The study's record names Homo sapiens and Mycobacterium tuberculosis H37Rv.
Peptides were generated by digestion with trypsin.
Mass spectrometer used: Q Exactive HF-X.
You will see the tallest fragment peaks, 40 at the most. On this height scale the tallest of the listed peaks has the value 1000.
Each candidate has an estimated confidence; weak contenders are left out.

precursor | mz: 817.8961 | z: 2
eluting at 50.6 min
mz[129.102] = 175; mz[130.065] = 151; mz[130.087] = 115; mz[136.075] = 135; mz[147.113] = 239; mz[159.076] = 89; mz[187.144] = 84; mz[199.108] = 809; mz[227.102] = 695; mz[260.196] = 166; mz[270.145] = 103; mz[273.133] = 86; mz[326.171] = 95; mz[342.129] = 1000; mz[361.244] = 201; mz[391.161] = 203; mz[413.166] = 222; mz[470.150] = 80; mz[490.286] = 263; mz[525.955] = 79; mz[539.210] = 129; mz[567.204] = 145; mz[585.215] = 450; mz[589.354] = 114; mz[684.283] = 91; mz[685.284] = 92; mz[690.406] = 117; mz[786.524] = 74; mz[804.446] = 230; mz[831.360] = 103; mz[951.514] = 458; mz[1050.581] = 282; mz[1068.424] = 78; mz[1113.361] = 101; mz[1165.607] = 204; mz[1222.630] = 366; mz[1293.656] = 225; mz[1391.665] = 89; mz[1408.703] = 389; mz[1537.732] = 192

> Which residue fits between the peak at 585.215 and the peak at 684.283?
A difference of 99.068 is observed; it matches valine (V), residue mass 99.068.

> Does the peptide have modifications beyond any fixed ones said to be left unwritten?
None to report.

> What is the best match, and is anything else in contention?
PEDAGDVFNTVETIK (prob. 0.99)

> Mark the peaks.
129.102 -> y1-H2O+, 130.087 -> y1-NH3+, 147.113 -> y1+, 199.108 -> a2+, 227.102 -> b2+, 260.196 -> y2+, 342.129 -> b3+, 361.244 -> y3+, 413.166 -> b4+, 490.286 -> y4+, 567.204 -> b6-H2O+, 585.215 -> b6+, 589.354 -> y5+, 684.283 -> b7+, 690.406 -> y6+, 804.446 -> y7+, 951.514 -> y8+, 1050.581 -> y9+, 1165.607 -> y10+, 1222.630 -> y11+, 1293.656 -> y12+, 1391.665 -> y13-NH3+, 1408.703 -> y13+, 1537.732 -> y14+

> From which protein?
Probable fatty oxidation protein FadB (fadB, O53872, Mycobacterium tuberculosis), residues 78 to 92.